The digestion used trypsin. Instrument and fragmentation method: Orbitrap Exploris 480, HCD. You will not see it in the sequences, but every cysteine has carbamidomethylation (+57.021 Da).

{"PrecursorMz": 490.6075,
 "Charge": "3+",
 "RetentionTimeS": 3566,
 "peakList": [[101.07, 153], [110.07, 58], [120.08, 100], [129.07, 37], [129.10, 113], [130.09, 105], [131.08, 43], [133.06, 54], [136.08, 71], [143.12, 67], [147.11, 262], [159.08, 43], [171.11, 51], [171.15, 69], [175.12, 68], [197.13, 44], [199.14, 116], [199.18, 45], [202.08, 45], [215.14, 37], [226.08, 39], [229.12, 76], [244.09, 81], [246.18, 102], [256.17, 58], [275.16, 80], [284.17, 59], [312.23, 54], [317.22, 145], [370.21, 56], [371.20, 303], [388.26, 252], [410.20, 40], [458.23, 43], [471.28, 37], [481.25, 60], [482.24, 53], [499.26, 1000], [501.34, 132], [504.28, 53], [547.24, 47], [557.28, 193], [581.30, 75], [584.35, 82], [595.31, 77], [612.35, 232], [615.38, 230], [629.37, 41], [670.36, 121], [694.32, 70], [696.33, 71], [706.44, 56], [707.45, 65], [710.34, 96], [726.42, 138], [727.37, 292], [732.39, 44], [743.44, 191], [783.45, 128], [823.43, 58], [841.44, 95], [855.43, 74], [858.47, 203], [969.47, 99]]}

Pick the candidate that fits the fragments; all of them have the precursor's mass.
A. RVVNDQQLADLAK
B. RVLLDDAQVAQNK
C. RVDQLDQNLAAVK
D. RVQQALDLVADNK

Selected: C, RVDQLDQNLAAVK.

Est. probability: 99%
Identified fragments: 101.07 imm(Q) | 120.08 b2-NH3²⁺ | 129.10 y1-H2O | 130.09 y1-NH3 | 143.12 internal AV-CO | 147.11 y1 | 171.11 internal AV | 229.12 internal LD | 244.09 internal DQ | 246.18 y2 | 256.17 b2 | 317.22 y3 | 370.21 internal NLAA | 371.20 b3 | 388.26 y4 | 481.25 b4-H2O | 482.24 b4-NH3 | 499.26 b4 | 501.34 y5 | 584.35 a5 | 612.35 b5 | 615.38 y6 | 710.34 b6-NH3 | 727.37 b6 | 743.44 y7 | 841.44 y8-NH3 | 855.43 b7 | 858.47 y8 | 969.47 b8
Probably co-isolated: VVILGGGPNR, 2+, precursor 491.30. Ions: 175.12 y1 | 199.14 b2 | 312.23 b3 | 557.28 y6 | 670.36 y7 | 783.45 y8